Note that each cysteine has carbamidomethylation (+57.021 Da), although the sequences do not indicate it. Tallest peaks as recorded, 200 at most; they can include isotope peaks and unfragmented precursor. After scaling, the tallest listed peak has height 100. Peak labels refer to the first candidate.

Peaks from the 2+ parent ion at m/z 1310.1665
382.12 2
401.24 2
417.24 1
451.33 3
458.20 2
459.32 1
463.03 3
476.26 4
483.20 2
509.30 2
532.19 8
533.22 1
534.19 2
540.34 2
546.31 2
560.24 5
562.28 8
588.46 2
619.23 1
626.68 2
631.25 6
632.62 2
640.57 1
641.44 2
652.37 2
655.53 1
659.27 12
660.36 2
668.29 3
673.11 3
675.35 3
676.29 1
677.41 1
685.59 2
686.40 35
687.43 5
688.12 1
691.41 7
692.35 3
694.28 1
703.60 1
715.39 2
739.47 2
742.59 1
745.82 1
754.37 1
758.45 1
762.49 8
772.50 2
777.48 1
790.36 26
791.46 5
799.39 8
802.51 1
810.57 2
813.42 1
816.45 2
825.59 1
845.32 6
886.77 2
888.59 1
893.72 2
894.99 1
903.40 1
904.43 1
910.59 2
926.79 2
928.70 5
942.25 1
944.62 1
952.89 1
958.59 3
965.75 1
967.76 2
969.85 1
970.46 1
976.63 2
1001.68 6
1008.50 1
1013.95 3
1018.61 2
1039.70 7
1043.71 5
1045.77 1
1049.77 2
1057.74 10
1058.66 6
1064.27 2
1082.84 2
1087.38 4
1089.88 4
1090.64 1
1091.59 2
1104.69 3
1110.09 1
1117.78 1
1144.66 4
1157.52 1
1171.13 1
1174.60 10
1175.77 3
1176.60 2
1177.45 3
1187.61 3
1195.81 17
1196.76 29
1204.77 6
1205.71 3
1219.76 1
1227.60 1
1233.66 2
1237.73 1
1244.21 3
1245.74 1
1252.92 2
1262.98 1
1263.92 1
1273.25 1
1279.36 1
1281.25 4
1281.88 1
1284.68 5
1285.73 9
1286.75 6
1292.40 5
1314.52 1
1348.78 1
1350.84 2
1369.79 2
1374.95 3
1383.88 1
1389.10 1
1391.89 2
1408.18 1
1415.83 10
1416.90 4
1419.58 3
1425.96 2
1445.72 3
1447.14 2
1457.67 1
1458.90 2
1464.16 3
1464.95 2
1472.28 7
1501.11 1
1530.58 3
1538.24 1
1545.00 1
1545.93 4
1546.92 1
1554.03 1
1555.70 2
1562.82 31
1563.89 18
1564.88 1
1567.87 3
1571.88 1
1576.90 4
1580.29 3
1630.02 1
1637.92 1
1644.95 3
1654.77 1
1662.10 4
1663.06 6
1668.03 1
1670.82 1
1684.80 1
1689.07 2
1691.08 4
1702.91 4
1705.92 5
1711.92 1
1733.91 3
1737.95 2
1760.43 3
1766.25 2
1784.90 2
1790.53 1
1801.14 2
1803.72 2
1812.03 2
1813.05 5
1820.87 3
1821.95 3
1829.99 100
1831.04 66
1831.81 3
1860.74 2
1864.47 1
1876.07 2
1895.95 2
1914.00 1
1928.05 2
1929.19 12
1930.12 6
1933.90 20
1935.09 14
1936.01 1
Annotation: y5 (476.26) | y7 +PL (686.40) | y8 +L (799.39) | y9 +E (928.70) | y10 +D (1043.71) | y11 +M (1174.60) | y13 +IQ (1415.83) | y14 +F (1562.82) | y17 +PAV (1829.99) | y18 +V (1929.19) | b5 (560.24) | b6 +M (691.41) | b7 +V (790.36) | b9 +PA (958.59) | b10 +V (1057.74) | b11 +F (1204.77) | b13 +IQ (1445.72) | b14 +M (1576.90) | b16 +DE (1820.87) | b17 +L (1933.90) | y9-H2O (910.59) | y12-H2O (1284.68) | y12-NH3 (1285.73) | y15-NH3 (1644.95) | y17-H2O (1812.03) | y17-NH3 (1813.05) | b10-H2O (1039.70) | a5 (532.19) | a7 (762.49) | y7 13C (687.43) | b6 13C (692.35) | b7 13C (791.46) | b10 13C (1058.66) | y11 13C (1175.77) | b11 13C (1205.71) | y12-NH3 13C (1286.75) | y13 13C (1416.90) | y14 13C (1563.89) | b16 13C (1821.95) | y17 13C (1831.04) | y18 13C (1930.12) | b17 13C (1935.09)
Putative IDs:
  DLPAYMVPAVFIQMDELPLTGNGK - 99%
Modifications: none; Chemical formula: C119H187N27O35S2; Monoisotopic mass: 2618.3124 Da; Precursor mass error: +2.3 ppm; Intensity explained: 57%; Bonds covered: 12 of 23; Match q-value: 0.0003; Protein: Surfactin synthase subunit 1 (srfAA, P27206)

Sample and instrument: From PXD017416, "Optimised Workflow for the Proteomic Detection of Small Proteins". The sample originates from Bacillus subtilis subsp. subtilis str. 168. The sample: strain: 168 trp+; material: cells; extract: trypsin digest; method: LTQ Orbitrap Elite, CID. Digestion: trypsin. Ion dissociation was performed by CID. Fragment masses are of low resolution, good to about 0.5 m/z.